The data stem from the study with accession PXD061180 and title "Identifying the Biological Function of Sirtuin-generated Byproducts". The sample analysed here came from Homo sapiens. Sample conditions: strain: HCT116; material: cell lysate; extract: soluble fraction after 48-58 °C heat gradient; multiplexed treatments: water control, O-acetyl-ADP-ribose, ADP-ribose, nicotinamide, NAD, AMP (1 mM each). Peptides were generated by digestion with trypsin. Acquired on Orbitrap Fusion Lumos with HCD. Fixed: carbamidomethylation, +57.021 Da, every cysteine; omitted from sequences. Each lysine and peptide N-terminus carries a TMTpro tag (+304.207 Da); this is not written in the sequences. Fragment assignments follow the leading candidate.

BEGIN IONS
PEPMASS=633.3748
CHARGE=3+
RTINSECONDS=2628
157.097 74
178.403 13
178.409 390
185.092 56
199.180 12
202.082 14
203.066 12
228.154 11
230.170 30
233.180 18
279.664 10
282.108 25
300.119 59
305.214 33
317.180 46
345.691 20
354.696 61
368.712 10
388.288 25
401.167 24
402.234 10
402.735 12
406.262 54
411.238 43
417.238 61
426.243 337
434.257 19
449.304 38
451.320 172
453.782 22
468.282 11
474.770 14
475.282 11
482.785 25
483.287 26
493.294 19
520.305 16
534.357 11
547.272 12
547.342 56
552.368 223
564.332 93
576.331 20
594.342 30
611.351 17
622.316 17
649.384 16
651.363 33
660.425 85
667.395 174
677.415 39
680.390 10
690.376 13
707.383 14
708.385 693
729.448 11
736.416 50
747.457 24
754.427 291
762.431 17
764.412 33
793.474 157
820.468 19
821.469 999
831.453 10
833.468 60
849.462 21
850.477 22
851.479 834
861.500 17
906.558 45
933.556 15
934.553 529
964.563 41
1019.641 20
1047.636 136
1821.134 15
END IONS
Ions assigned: {"451.320": "y1", "552.368": "y2", "667.395": "y3", "754.427": "y4", "851.479": "y5", "426.243": "y5^2", "964.563": "y6", "482.785": "y6^2", "406.262": "b1", "493.294": "b2", "594.342": "b3", "651.363": "b4", "708.385": "b5", "821.469": "b6", "934.553": "b7", "1047.636": "b8", "534.357": "y2-18", "649.384": "y3-18", "736.416": "y4-18", "368.712": "y4-18^2", "833.468": "y5-18", "417.238": "y5-18^2", "475.282": "b2-18", "576.331": "b3-18", "690.376": "b5-18", "680.390": "a5", "793.474": "a6", "906.558": "a7", "1019.641": "a8", "157.097": "internal PS-28", "185.092": "internal PS", "203.066": "internal SD", "282.108": "internal PSD-18", "300.119": "internal PSD", "401.167": "internal PSDT", "305.214": "tag ion", "483.287": "y6^2 isotope"}
Leading candidate: TSTGGLLLPSDTK (confident, 99%)
Mods: only the fixed ones; Molecular formula: C71[13C]14H146N16[15N]4O27; Calculated monoisotopic mass: 1897.1017 Da; Mass error: +0.4 ppm; Intensity explained: 80%; Backbone bonds with an ion: 12 of 12; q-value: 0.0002; Protein: X-ray repair cross-complementing protein 6 (XRCC6, P12956); Measured neutral mass: 1897.103 Da; Order taken from the database: none